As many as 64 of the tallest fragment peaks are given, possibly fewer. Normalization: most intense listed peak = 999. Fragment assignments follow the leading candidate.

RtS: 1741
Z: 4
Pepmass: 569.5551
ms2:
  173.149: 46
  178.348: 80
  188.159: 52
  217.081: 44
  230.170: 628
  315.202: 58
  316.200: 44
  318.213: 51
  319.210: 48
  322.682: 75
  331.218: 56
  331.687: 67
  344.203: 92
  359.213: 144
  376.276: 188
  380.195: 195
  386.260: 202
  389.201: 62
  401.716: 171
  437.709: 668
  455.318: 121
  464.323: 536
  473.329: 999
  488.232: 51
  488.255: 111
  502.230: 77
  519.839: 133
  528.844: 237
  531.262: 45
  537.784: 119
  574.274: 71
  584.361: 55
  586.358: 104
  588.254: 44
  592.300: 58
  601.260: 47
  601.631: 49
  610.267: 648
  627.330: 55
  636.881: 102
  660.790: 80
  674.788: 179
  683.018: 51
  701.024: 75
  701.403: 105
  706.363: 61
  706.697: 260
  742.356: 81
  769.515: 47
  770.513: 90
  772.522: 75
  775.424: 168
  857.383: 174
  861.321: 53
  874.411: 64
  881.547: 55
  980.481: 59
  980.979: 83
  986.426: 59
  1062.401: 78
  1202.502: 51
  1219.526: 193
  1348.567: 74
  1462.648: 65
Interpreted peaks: 217.081 = TD internal, 230.170 = whole tag, 322.682 = b3²⁺, 331.218 = a1, 359.213 = b1, 376.276 = y1, 380.195 = b4²⁺, 437.709 = b5²⁺, 455.318 = y2-H2O, 464.323 = y4²⁺, 473.329 = y2, 488.255 = b2, 502.230 = b6²⁺, 519.839 = y5-H2O²⁺, 528.844 = y5²⁺, 584.361 = EPK[TMT6plex] internal, 586.358 = y6²⁺, 601.260 = b8-H2O²⁺, 601.631 = b11³⁺, 610.267 = b8²⁺, 627.330 = b3-NH3, 636.881 = y7²⁺, 674.788 = b9²⁺, 701.403 = y8²⁺, 742.356 = b4-NH3, 857.383 = b5-NH3, 874.411 = b5, 986.426 = b6-NH3, 1202.502 = b8-NH3, 1219.526 = b8, 1348.567 = b9
Proposed peptide: [TMT6plex]-EERDDETDEPK[TMT6plex]PK[TMT6plex] [0.99]
Modified residues: a TMT 6/10/11-plex tag on the N-terminus, a TMT 6/10/11-plex tag on K11 and a TMT 6/10/11-plex tag on K13; Molecular formula: C88[13C]12H162N21[15N]3O35; Theoretical neutral mass: 2274.1948 Da; Error: -1.5 ppm; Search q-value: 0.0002; Protein match: Cell division cycle and apoptosis regulator protein 1 (CCAR1, Q8IX12); Neutral mass: 2274.191 Da; Stretches of unproven order: P10-K11

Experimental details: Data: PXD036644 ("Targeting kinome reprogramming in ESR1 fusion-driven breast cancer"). Species in the dataset: Homo sapiens and Mus musculus. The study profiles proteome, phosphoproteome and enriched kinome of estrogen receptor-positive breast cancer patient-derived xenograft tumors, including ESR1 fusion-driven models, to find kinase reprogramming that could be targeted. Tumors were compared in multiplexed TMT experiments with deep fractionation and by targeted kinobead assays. Sample conditions: material: patient-derived xenograft tumor; clinical group: ER-positive breast cancer; fraction: 05. Peptides were generated by digestion with trypsin. Spectra were acquired by HCD fragmentation; the instrument was LTQ Orbitrap.